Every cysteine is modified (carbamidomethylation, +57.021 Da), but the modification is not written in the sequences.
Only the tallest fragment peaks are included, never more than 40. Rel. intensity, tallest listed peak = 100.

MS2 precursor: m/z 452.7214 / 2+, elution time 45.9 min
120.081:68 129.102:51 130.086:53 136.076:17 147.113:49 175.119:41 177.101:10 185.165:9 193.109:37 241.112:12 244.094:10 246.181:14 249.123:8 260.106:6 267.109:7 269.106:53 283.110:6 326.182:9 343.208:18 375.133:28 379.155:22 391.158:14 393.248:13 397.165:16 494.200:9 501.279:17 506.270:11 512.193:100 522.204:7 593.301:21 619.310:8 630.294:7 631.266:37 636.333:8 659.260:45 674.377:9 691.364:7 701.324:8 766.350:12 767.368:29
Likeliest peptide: HMQDFVK [99%]
Mods: none; Chemical formula: C40H61N11O11S; Precursor mass error: +1.1 ppm; Matched intensity: 71%; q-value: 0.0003; Protein's organism: Homo sapiens; Precursor neutral mass: 903.428 Da; Specificity: one end was not made by the enzyme; Stretches of unproven order: none
Peaks accounted for:
m/z 120.081: immonium F
m/z 129.102: y1-H2O
m/z 130.086: y1-NH3
m/z 147.113: y1
m/z 241.112: a2
m/z 244.094: int. QD
m/z 246.181: y2
m/z 260.106: int. MQ
m/z 269.106: b2
m/z 375.133: int. MQD
m/z 379.155: b3-H2O
m/z 391.158: int. QDF
m/z 393.248: y3
m/z 397.165: b3
m/z 512.193: b4
m/z 522.204: int. MQDF
m/z 619.310: y5-NH3
m/z 631.266: a5
m/z 636.333: y5
m/z 659.260: b5
m/z 767.368: y6

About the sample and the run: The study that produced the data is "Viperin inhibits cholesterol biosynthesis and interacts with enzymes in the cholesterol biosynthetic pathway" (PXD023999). organism=Homo sapiens. Sample conditions: strain: HEK293T; material: cells; genotype: 3x-FLAG-viperin overexpression; treatment: anti-FLAG pull-down; extract: anti-FLAG immunoprecipitation. Protease: trypsin. Spectra were recorded on Orbitrap Fusion using HCD fragmentation.